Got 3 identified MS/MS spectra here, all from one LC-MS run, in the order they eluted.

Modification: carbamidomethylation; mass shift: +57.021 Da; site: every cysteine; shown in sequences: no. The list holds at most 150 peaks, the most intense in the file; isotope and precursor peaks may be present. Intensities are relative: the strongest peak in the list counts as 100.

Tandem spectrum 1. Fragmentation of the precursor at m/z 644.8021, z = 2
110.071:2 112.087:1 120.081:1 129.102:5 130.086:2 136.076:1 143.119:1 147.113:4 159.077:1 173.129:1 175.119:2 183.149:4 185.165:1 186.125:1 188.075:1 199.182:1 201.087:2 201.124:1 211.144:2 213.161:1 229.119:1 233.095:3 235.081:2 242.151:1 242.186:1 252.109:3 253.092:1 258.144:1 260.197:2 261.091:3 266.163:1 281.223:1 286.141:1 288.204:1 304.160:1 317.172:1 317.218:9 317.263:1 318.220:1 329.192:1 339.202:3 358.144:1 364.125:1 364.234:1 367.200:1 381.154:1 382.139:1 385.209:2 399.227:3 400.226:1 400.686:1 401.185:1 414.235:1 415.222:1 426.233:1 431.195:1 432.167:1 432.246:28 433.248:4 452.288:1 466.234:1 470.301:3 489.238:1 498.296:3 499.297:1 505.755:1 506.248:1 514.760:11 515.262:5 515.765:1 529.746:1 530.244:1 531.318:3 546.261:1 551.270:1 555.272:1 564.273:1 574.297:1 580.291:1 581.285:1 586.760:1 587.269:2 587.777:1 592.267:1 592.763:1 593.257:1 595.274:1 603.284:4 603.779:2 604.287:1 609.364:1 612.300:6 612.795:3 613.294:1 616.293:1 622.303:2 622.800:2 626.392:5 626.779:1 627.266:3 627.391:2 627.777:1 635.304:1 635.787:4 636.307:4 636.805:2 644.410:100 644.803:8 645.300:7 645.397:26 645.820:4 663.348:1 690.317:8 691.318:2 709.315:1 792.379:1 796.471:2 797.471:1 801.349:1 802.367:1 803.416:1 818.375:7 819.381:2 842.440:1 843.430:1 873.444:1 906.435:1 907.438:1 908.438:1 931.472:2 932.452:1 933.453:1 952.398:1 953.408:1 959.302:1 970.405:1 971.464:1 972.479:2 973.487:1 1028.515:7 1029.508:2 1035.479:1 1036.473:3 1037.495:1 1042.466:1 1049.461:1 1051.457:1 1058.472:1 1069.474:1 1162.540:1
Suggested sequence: MEPLQSGGGQER (high, 99%)
Intensity explained: 20%; Precursor neutral mass: 1287.590 Da; Order not shown by the fragments: M1-E2, G9-Q10
Annotated peaks:
- 112.087: R-17 immonium
- 175.119: y1
- 233.095: a2
- 261.091: b2
- 304.160: y2
- 339.202: internal-PLQ
- 358.144: b3
- 400.686: y8-18^2
- 401.185: y8-18^2 isotope
- 426.233: internal-PLQS
- 466.234: y9^2
- 489.238: y4
- 505.755: y10-18^2
- 506.248: y10-17^2
- 514.760: y10^2
- 515.262: y10^2 isotope
- 515.765: y10^2 2nd isotope
- 546.261: y5
- 603.284: y6
- 604.287: y6 isotope
- 644.803: precursor^2
- 645.300: precursor^2 isotope
- 690.317: y7
- 691.318: y7 isotope
- 801.349: y8-17
- 818.375: y8
- 819.381: y8 isotope
- 1028.515: y10
Probable co-eluting peptide: NHENEVM[+15.9949]ELR, 2+, precursor 643.79. Ions: b2 252.109, y2 288.204, b3 381.154, y5 663.348, y7 906.435, y8 1035.479

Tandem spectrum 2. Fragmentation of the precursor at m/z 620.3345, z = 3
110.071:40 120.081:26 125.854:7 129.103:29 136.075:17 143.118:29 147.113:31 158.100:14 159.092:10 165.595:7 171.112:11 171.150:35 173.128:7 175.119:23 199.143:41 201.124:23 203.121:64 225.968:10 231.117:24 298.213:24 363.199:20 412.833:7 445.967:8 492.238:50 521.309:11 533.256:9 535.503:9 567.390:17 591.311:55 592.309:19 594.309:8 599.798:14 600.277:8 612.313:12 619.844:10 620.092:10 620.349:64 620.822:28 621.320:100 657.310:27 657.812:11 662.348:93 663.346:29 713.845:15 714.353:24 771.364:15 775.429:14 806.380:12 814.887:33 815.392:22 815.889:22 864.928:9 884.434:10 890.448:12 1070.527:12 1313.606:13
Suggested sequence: VVVVGIGNSGSDIAVETSR (high, 99%)
Intensity explained: 33%; Precursor neutral mass: 1857.982 Da; Order not shown by the fragments: V4-I6, G7-S11, T17-S18
Annotated peaks:
- 171.150: a2
- 175.119: y1
- 199.143: b2
- 298.213: b3
- 363.199: y3
- 492.238: y4
- 567.390: b6
- 591.311: y5
- 592.309: y5 isotope
- 662.348: y6
- 663.346: y6 isotope
- 775.429: y7
- 890.448: y8

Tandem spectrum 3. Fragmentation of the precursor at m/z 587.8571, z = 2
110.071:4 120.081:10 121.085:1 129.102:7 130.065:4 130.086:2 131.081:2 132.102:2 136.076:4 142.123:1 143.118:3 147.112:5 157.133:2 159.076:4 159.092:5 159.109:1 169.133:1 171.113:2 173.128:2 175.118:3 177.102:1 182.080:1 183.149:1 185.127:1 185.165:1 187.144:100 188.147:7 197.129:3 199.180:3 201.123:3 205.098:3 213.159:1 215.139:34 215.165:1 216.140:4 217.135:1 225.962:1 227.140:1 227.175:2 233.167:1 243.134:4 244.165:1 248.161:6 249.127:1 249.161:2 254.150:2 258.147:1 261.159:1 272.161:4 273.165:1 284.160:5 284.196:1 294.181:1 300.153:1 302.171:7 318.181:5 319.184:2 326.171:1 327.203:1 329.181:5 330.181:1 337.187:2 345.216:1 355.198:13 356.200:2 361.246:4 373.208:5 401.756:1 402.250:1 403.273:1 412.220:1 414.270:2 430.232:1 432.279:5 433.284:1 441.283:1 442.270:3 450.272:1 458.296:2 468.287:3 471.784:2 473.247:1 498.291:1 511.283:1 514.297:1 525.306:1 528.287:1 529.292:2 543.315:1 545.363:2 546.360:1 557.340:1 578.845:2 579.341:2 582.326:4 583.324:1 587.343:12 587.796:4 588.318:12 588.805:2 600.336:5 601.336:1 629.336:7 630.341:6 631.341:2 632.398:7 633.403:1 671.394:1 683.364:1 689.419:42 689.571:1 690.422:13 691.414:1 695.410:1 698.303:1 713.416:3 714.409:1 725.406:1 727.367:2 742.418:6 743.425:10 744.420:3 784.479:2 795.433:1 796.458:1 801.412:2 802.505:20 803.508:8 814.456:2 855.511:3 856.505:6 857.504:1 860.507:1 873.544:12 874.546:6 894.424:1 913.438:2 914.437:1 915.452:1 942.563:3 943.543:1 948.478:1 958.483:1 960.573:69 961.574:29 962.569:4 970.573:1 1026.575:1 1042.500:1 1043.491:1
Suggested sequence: TLSALGSLAITK (high, 99%)
Intensity explained: 71%; Precursor neutral mass: 1173.700 Da; Order not shown by the fragments: T1-L2
Annotated peaks:
- 129.102: y1-18
- 130.086: y1-17
- 131.081: internal-SA-28
- 143.118: internal-LG-28
- 147.112: y1
- 157.133: internal-AL-28
- 159.076: internal-SA
- 171.113: internal-LG
- 173.128: internal-LS-28
- 185.127: internal-AL
- 187.144: a2
- 188.147: a2 isotope
- 197.129: b2-18
- 201.123: internal-LS
- 215.139: b2
- 216.140: b2 isotope
- 248.161: y2
- 254.150: internal-LSA-18
- 258.147: internal-LGS
- 272.161: internal-LSA
- 273.165: internal-LSA isotope
- 284.160: b3-18
- 302.171: b3
- 329.181: internal-SALG
- 330.181: internal-SALG isotope
- 345.216: y7^2
- 355.198: b4-18
- 356.200: b4-18 isotope
- 361.246: y3
- 373.208: b4
- 401.756: y8^2
- 414.270: y4-18
- 432.279: y4
- 433.284: y4 isotope
- 468.287: b5-18
- 471.784: y10-18^2
- 525.306: b6-18
- 543.315: b6
- 545.363: y5
- 578.845: precursor-18^2
- 579.341: precursor-17^2
- 632.398: y6
- 633.403: y6 isotope
- 689.419: y7
- 690.422: y7 isotope
- 725.406: b8-18
- 743.425: b8
- 784.479: y8-18
- 796.458: b9-18
- 802.505: y8
- 803.508: y8 isotope
- 814.456: b9
- 856.505: y9-17
- 857.504: y9-17 isotope
- 873.544: y9
- 874.546: y9 isotope
- 942.563: y10-18
- 943.543: y10-17
- 960.573: y10
- 961.574: y10 isotope
Probable co-eluting peptide: FGLLLTQQPR, 2+, precursor 586.84. Ions: y1 175.118, b2 205.098, b3 318.181, y4 528.287, y5 629.336, y6 742.418, y7 855.511

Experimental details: Taxonomy: Scophthalmus maximus. Conditions of this sample: material: liver lipid droplets; time: 48 hours post-injection; treatment: PBS injection (control). The digest was prepared with trypsin. MS2 spectra: HCD, acquired on Q Exactive HF.